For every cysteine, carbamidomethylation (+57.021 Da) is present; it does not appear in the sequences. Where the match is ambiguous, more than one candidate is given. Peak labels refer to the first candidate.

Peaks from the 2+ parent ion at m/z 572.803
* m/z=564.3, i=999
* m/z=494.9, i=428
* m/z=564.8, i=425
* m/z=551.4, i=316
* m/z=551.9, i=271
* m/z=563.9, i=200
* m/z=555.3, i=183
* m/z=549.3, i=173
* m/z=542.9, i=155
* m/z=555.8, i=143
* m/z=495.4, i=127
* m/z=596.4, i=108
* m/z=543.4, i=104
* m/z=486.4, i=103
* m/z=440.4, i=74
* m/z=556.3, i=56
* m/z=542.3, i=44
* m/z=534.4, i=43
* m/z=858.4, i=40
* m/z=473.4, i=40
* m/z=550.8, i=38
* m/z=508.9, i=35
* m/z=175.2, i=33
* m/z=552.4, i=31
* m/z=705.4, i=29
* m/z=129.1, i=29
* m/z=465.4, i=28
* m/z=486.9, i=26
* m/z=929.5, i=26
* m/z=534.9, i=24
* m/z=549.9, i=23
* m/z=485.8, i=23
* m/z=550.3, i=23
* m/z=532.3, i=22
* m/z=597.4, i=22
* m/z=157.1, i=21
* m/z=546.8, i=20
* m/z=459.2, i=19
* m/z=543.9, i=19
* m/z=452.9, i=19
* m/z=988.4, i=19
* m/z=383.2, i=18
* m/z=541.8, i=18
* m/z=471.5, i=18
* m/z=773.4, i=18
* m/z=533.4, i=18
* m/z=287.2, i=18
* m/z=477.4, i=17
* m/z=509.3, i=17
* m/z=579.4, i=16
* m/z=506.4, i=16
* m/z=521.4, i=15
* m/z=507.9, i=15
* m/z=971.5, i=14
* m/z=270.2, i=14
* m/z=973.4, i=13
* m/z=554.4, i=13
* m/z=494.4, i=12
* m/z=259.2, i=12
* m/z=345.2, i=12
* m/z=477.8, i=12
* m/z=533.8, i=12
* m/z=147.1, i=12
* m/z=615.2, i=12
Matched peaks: precursor-H2O++ 563.9, b4 549.3, y5 596.4, y4 440.4, y7 858.4, y1 175.2, b5 705.4, b8++ 485.8, b4-NH3 532.3, y5 M+1 597.4, y1-H2O 157.1
Candidate: (carb)-SRFDRPPAR
Probability: 0.55

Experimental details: Source species: Homo sapiens. Enzyme: trypsin. The instrument in this experiment was Orbitrap Fusion Lumos; ions were fragmented by HCD. Fragment tolerance: 0.5 m/z.